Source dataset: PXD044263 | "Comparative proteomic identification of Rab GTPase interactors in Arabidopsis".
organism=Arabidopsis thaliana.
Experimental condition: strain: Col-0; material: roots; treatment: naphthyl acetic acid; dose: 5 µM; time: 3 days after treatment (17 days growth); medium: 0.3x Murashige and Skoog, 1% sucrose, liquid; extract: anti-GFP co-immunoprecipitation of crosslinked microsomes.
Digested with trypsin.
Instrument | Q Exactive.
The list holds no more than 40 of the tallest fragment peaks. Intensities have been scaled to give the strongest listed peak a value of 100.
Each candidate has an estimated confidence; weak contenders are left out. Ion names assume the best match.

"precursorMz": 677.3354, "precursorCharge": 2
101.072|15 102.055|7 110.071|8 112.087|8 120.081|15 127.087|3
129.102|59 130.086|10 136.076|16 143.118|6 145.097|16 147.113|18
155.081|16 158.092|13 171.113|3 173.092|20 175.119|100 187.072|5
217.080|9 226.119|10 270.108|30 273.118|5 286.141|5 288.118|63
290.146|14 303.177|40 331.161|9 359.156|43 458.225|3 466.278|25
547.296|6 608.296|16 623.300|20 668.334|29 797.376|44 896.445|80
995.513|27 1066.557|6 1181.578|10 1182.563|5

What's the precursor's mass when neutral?
The calculation (m/z − 1.00728) × 2 returns 1352.656 Da.

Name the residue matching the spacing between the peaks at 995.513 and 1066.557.
The residue matching the gap of 71.044 is alanine (A), residue mass 71.037.

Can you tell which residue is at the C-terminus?
Arginine, R.

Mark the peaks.
E immonium 102.06
R-NH3 immonium 112.09
Y immonium 136.08
int(AV-CO) 143.12
a2+ 145.10
b2-H2O+ 155.08
y1-NH3+ 158.09
int(AV) 171.11
b2+ 173.09
y1+ 175.12
int(DA) 187.07
int(TD) 217.08
b3-H2O+ 270.11
int(DAV) 286.14
b3+ 288.12
a4+ 331.16
b4+ 359.16
b5+ 458.23
y3+ 466.28
y5+ 668.33
y6+ 797.38
y7+ 896.45
y8+ 995.51
y9+ 1066.56
y10+ 1181.58

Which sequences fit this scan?
1. ATDAVVESDYKR 99%

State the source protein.
NADH dehydrogenase [ubiquinone] iron-sulfur protein 4, mitochondrial (FRO1, Q9FJW4), residues 25 to 36; the same sequence is also encoded elsewhere (other genes: 1).